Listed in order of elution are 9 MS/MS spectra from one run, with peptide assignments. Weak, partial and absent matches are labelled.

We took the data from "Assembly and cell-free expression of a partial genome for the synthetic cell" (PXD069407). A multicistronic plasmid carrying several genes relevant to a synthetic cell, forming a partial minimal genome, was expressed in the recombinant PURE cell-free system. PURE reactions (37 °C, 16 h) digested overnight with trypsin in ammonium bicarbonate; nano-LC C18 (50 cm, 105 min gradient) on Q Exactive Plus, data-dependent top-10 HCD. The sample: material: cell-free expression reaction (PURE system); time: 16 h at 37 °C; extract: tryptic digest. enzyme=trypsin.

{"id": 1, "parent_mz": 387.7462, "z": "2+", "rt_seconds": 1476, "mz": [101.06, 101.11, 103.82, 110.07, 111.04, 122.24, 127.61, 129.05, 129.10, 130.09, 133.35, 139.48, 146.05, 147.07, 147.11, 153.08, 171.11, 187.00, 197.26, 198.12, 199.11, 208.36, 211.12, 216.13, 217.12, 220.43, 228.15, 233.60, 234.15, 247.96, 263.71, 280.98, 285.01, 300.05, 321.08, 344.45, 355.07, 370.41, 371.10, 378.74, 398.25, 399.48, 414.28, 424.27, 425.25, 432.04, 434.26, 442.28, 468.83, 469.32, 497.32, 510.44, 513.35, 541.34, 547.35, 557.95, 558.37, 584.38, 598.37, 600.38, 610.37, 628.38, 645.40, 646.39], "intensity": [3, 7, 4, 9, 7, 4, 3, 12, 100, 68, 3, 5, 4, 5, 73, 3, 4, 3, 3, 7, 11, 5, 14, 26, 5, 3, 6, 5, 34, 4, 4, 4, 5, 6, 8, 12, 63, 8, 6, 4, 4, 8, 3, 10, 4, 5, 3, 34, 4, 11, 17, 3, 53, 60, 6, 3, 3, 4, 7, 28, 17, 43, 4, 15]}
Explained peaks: 147.11 y_1+ +K, 234.15 y_2+ +S, 434.26 y_4+ +TV, 547.35 y_5+ +L, 228.15 b_2+ +AR, 442.28 b_4+ +LT, 541.34 b_5+ +V, 628.38 b_6+ +S, 129.10 y_1-H2O+, 130.09 y_1-NH3+, 216.13 y_2-H2O+, 217.12 y_2-NH3+, 211.12 b_2-NH3+, 424.27 b_4-H2O+, 425.25 b_4-NH3+, 610.37 b_6-H2O+, 414.28 a_4+, 513.35 a_5+, 600.38 a_6+, 378.74 precursor-H2O++, 101.11 immonium K
Possible peptides:
* ARLTVSK (confidence 99%)
Modified residues: none
Molecular formula: C33H63N11O10
Explained intensity: 66%
Cleavages seen: 5 of 6

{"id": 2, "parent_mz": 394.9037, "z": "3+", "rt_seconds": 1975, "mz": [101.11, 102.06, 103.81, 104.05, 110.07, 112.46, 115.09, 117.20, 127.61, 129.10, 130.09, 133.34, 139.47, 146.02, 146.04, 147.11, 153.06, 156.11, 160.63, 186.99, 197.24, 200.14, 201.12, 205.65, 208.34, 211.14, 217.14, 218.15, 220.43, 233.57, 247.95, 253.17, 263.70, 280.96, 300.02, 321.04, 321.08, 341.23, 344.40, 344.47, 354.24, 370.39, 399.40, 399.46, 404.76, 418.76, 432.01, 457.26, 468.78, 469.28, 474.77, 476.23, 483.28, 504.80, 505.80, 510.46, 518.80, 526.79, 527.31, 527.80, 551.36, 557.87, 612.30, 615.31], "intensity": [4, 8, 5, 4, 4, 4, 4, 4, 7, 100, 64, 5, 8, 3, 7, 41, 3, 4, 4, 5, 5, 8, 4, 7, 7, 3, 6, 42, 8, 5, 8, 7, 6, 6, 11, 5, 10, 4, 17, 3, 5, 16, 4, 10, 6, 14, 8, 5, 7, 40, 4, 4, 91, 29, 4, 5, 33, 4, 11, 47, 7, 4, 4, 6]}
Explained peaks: 147.11 y_1+ +K, 218.15 y_2+ +A, 476.23 y_4+ +EE, 457.26 y_8++, 341.23 b_3+ +LRA, 551.36 b_5+ +PL, 354.24 b_6++ +R, 418.76 b_7++ +E, 483.28 b_8++ +E, 518.80 b_9++ +A, 129.10 y_1-H2O+, 130.09 y_1-NH3+, 200.14 y_2-H2O+, 201.12 y_2-NH3+, 615.31 y_5-NH3+, 526.79 y_9-NH3++, 253.17 b_2-NH3+, 474.77 b_8-NH3++, 211.14 internal PL, 101.11 immonium K, 102.06 immonium E
Possible peptides:
* LRAPLREEAK (confidence 99%)
Modified residues: none
Molecular formula: C51H91N17O15
Explained intensity: 55%
Cleavages seen: 7 of 9

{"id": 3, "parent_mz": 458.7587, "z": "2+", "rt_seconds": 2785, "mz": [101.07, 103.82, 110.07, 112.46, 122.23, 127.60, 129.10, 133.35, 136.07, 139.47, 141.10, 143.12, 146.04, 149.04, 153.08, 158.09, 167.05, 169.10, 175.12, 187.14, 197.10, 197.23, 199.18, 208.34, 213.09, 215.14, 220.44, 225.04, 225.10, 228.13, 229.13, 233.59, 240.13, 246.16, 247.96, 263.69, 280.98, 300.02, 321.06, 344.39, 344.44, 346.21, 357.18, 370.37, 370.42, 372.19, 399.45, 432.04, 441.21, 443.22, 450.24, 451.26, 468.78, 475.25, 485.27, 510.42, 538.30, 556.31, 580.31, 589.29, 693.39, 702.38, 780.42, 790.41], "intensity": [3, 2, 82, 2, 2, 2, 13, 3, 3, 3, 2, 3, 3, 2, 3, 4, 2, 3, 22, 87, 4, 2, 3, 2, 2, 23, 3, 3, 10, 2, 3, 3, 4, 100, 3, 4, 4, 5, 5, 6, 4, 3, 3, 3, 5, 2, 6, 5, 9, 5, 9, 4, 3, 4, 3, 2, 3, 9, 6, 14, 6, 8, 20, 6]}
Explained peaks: 346.21 y_4+, 475.25 y_5+ +E, 589.29 y_6+ +N, 702.38 y_7+ +L, 215.14 b_2+ +TL, 187.14 a_2+, 357.18 internal LNE, 372.19 internal NEK, 443.22 internal NEKA, 485.27 internal LNEK
Possible peptides:
* TLLNEKAGA (confidence 98%)
Modified residues: none
Molecular formula: C39H69N11O14
Explained intensity: 26%
Cleavages seen: 4 of 8
Further peaks fit a co-eluting peptide: HSIEYLR/2 at m/z 459.25, with 175.12 y_1+, 225.10 b_2+, 451.26 y_3+, 580.31 y_4+, 693.39 y_5+, 780.42 y_6+

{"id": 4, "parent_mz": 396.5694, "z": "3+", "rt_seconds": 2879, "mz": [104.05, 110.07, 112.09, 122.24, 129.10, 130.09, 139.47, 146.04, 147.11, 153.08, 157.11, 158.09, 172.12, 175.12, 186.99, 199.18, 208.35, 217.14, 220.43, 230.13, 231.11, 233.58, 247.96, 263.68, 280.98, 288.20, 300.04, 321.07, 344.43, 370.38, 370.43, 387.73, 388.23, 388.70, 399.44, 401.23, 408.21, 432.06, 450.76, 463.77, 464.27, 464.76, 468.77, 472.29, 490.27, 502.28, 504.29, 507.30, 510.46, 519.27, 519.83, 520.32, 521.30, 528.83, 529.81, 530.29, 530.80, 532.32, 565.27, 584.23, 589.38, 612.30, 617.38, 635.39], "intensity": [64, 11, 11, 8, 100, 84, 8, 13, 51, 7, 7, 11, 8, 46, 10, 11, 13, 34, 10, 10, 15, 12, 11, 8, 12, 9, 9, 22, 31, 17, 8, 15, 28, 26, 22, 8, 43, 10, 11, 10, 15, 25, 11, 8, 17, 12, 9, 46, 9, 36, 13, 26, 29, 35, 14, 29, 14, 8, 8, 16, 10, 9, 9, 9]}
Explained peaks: 147.11 y_1+ +K, 472.29 y_7++, 528.83 y_8++ +I, 401.23 b_3+ +MIR, 408.21 b_6++ +EER, 464.76 b_7++ +L, 521.30 b_8++ +L, 129.10 y_1-H2O+, 130.09 y_1-NH3+, 463.77 y_7-NH3++, 519.83 y_8-H2O++, 520.32 y_8-NH3++, 217.14 a_2+, 104.05 immonium M, 112.09 immonium R-NH3
Possible peptides:
* MIREERLLK (confidence 99%)
Modified residues: none
Molecular formula: C51H94N16O14S
Explained intensity: 43%
Cleavages seen: 6 of 8

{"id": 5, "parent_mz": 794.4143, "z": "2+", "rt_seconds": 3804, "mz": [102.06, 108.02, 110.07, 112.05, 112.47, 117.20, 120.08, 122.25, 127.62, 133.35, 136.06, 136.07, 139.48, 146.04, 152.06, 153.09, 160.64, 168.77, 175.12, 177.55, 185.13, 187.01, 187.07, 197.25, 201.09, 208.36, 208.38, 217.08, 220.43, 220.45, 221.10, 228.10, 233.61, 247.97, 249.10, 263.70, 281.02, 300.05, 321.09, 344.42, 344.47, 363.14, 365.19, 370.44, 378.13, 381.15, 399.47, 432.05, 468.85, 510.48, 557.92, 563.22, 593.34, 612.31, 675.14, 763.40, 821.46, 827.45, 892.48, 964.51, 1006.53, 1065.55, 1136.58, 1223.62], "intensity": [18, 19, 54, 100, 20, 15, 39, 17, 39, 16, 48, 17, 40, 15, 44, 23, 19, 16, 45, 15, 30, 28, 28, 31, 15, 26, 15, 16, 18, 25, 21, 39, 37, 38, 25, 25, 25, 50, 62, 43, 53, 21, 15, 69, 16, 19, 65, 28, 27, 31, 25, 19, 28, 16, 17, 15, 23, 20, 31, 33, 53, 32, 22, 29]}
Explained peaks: 175.12 y_1+ +R, 827.45 y_7+, 964.51 y_8+ +H, 1065.55 y_9+ +T, 1136.58 y_10+ +A, 1223.62 y_11+ +S, 612.31 y_11++, 365.19 b_3+ +LNH, 110.07 immonium H
Possible peptides:
* LNHSATHLM[Oxidation]HAALR (confidence 90%)
Modified residues: oxidation on M9
Molecular formula: C67H110N24O19S
Explained intensity: 14%
Cleavages seen: 6 of 13

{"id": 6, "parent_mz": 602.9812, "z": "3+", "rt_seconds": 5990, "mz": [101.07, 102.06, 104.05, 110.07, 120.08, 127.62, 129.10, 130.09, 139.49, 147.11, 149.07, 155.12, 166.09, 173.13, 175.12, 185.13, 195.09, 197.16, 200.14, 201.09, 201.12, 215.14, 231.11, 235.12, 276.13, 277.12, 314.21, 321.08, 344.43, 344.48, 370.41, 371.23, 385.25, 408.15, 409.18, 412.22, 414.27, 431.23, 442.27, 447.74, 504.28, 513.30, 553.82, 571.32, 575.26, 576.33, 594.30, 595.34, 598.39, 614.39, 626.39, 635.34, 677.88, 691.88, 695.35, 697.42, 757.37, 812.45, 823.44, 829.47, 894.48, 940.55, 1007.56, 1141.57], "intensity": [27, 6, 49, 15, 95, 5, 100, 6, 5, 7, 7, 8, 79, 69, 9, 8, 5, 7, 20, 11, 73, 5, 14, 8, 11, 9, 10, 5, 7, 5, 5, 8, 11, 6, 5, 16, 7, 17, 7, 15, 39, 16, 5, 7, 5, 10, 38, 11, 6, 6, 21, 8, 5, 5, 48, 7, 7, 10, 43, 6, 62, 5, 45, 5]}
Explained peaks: 166.09 y_1+ +F, 371.23 b_3+ +KIE, 442.27 b_4+ +A, 513.30 b_5+ +A, 626.39 b_6+ +L, 697.42 b_7+ +A, 812.45 b_8+ +D, 940.55 b_9+ +K, 635.34 b_12++ +EAE, 691.88 b_13++ +L, 276.13 y_2-H2O+, 277.12 y_2-NH3+, 408.15 y_3-NH3+, 414.27 a_4+, 598.39 a_6+, 101.07 immonium Q, 102.06 immonium E, 104.05 immonium M, 120.08 immonium F
Possible peptides:
* KIEAALADKEAELMQF (confidence 99%)
Modified residues: none
Molecular formula: C80H131N19O26S
Explained intensity: 32%
Cleavages seen: 10 of 15

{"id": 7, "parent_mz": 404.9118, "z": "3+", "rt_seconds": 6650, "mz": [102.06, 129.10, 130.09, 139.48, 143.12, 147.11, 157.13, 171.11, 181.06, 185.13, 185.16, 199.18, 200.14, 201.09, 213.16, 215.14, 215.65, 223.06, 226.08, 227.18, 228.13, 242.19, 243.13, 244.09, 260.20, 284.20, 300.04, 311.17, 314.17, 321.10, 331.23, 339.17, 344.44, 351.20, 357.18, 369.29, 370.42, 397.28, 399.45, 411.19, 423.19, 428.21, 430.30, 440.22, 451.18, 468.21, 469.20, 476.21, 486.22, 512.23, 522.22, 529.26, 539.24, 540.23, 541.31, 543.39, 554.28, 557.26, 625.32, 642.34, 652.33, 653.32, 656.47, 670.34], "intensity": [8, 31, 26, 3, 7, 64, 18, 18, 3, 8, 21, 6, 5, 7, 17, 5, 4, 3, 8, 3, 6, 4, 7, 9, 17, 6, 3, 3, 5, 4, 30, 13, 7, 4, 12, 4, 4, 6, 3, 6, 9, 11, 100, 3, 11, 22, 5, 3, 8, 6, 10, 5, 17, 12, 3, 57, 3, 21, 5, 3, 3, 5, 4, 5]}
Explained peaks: 147.11 y_1+ +K, 260.20 y_2+ +L, 331.23 y_3+ +A, 430.30 y_4+ +V, 215.65 y_4++, 543.39 y_5+ +L, 656.47 y_6+ +L, 244.09 b_2+ +EN, 357.18 b_3+ +L, 486.22 b_4+ +E, 557.26 b_5+ +A, 670.34 b_6+ +L, 129.10 y_1-H2O+, 130.09 y_1-NH3+, 242.19 y_2-H2O+, 226.08 b_2-H2O+, 339.17 b_3-H2O+, 468.21 b_4-H2O+, 539.24 b_5-H2O+, 540.23 b_5-NH3+, 652.33 b_6-H2O+, 653.32 b_6-NH3+, 102.06 a_1+, 529.26 a_5+, 642.34 a_6+, 143.12 internal VA-CO, 157.13 internal AL-CO, 171.11 internal VA, 185.13 internal AL, 185.16 internal LV-CO, 199.18 internal LL-CO, 200.14 internal NL-CO, 201.09 internal EA, 213.16 internal LV, 215.14 internal LE-CO, 227.18 internal LL, 228.13 internal NL, 243.13 internal LE, 284.20 internal LVA, 314.17 internal LEA, 397.28 internal ALLV, 428.21 internal NLEA
Possible peptides:
* ENLEALLVALK (confidence 99%)
Modified residues: none
Molecular formula: C55H97N13O17
Explained intensity: 86%
Cleavages seen: 9 of 10

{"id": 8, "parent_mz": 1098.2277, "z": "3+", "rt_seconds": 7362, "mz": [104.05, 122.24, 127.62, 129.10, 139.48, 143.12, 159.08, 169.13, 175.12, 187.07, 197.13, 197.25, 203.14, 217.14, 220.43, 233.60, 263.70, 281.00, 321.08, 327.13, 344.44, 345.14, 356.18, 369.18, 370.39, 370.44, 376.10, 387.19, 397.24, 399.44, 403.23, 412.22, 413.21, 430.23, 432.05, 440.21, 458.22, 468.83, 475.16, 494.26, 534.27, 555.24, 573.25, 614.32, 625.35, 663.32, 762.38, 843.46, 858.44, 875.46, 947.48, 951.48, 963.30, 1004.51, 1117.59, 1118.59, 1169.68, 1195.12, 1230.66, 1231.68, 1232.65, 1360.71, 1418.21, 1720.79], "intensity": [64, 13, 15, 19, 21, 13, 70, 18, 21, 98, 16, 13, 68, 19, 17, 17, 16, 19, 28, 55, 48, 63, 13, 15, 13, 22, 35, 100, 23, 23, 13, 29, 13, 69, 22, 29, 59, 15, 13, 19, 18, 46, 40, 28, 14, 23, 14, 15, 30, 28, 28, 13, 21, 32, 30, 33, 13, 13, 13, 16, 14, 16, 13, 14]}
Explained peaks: 203.14 y_2+ +LA, 947.48 y_8+, 1117.59 y_10+ +AV, 1360.71 y_25++, 187.07 b_2+ +DA, 345.14 b_4+ +TG, 458.22 b_5+ +I, 573.25 b_6+ +D, 327.13 b_4-H2O+, 440.21 b_5-H2O+, 555.24 b_6-H2O+, 951.48 b_10-H2O+, 159.08 a_2+, 430.23 a_5+, 387.19 internal TGID, 397.24 internal PVSL, 104.05 immonium M, 1118.59 y_10+ isotope
Possible peptides:
* DATGIDPVSLIAFDKVVM[Oxidation]TADAVKQVEEMLA (confidence 60%)
* other (confidence 40%)

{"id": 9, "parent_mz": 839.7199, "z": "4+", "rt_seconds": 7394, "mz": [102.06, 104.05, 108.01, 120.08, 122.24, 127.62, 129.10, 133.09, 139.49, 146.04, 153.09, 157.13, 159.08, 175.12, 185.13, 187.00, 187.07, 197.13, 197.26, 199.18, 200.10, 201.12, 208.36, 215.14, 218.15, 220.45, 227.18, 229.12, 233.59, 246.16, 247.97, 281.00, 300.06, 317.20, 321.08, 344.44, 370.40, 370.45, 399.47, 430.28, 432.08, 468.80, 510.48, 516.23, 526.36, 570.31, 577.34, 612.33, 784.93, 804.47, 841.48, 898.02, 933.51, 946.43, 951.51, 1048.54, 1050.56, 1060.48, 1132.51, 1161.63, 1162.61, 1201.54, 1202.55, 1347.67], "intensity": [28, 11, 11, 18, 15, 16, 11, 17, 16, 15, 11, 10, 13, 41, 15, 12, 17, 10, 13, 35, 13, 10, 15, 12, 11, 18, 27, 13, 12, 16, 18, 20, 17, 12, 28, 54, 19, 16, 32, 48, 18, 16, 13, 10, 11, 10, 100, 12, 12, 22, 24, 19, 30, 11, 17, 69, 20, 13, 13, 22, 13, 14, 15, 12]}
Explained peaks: 175.12 y_1+ +R, 246.16 y_2+ +A, 317.20 y_3+ +A, 430.28 y_4+ +L, 577.34 y_5+ +F, 804.47 y_7+ +NL, 933.51 y_8+ +E, 1048.54 y_9+ +D, 1161.63 y_10+ +L, 1347.67 y_12+ +GE, 227.18 b_2+ +LL, 784.93 b_14++, 841.48 b_15++ +L, 898.02 b_16++ +I, 199.18 a_2+, 157.13 internal LA-CO, 159.08 internal TG, 185.13 internal LA, 187.07 internal GE, 197.13 internal IT-H2O, 200.10 internal AQ, 201.12 internal LD-CO, 215.14 internal IT, 229.12 internal LD, 102.06 immonium E, 104.05 immonium M, 120.08 immonium F
Possible peptides:
* LLAQKLKDMALEDVLIITGELDENLFLAAR (confidence 90%)
Modified residues: none
Molecular formula: C151H255N37O46S
Explained intensity: 52%
Cleavages seen: 14 of 29